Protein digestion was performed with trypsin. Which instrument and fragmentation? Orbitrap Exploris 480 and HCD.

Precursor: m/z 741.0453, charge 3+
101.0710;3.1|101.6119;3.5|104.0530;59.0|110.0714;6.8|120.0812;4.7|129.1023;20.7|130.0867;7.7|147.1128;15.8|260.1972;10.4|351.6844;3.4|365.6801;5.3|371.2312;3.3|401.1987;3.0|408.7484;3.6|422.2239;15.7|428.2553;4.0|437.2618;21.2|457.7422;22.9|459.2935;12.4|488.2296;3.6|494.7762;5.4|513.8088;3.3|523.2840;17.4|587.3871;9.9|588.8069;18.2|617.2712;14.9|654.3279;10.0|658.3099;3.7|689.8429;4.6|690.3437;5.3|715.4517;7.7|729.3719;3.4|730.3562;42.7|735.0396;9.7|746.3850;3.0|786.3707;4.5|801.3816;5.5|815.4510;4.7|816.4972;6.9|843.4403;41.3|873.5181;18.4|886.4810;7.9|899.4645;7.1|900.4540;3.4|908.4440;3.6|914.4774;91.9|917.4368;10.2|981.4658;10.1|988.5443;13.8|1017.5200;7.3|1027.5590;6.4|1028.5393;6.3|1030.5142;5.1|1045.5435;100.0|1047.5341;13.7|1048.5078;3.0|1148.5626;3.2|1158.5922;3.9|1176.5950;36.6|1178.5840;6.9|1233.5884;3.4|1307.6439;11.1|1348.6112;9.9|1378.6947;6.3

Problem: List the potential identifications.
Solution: ARMEELLAMMGDGTQKAQLK [0.99]

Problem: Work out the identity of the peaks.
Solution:
y1: 147.1128
y2: 260.1972
y4: 459.2935
y5: 587.3871
y6: 715.4517
y7: 816.4972
y7++: 408.7484
y8: 873.5181
y8++: 437.2618
y9: 988.5443
y9++: 494.7762
y10++: 523.2840
y11: 1176.5950
y11++: 588.8069
y12: 1307.6439
y12++: 654.3279
y13: 1378.6947
y13++: 689.8429
y14++: 746.3850
b4: 488.2296
b5: 617.2712
b6: 730.3562
b6++: 365.6801
b7: 843.4403
b7++: 422.2239
b8: 914.4774
b8++: 457.7422
b11: 1233.5884
b12: 1348.6112
b17++: 917.4368
b18++: 981.4658
y1-H2O: 129.1023
y1-NH3: 130.0867
y3-NH3: 371.2312
y8-H2O++: 428.2553
y10-H2O: 1027.5590
y10-NH3: 1028.5393
y11-H2O: 1158.5922
a7: 815.4510
a8: 886.4810
precursor-H2O+++: 735.0396
imm Q: 101.0710
imm M: 104.0530
y13++ isotope: 690.3437